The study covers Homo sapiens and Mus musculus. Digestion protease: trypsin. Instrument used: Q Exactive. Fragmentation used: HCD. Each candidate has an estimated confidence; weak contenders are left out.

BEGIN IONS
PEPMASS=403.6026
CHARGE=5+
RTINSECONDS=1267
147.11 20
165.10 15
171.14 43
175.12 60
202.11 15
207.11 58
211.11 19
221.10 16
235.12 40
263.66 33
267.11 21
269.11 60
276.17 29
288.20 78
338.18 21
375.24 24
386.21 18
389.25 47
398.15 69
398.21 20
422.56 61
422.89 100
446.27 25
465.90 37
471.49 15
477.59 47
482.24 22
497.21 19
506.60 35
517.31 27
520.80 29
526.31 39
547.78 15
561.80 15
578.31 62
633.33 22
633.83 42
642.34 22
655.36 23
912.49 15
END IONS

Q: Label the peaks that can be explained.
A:
175.12	y1+ +R
276.17	y2+ +T
389.25	y3+ +L
526.31	y4+ +H
263.66	y4++
655.36	y5+ +E
912.49	y7+ +EK
520.80	y8++ +K
578.31	y9++ +D
642.34	y10++ +Q
477.59	y11+++ +F
506.60	y12+++ +S
269.11	b2+ +MH
398.15	b3+ +E
497.21	b4+ +V
633.33	y10-H2O++
633.83	y10-NH3++
267.11	int HE

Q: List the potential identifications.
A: MHEVSFQDKEKEHLTR
ID confidence: confident, 99%

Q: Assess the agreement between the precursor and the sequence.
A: The error is +1.4 ppm relative to the theoretical m/z of 403.6020.

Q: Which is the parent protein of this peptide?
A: Kinesin heavy chain isoform 5C (KIF5C, O60282, Homo sapiens), residues 677 to 692 (not unique: other genes encoding it, 3).

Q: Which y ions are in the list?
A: y1, y2, y3, y4, y5, y7, y8, y9, y10, y11 and y12.

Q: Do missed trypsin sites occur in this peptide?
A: 2; cleavage was missed after K9 and K11.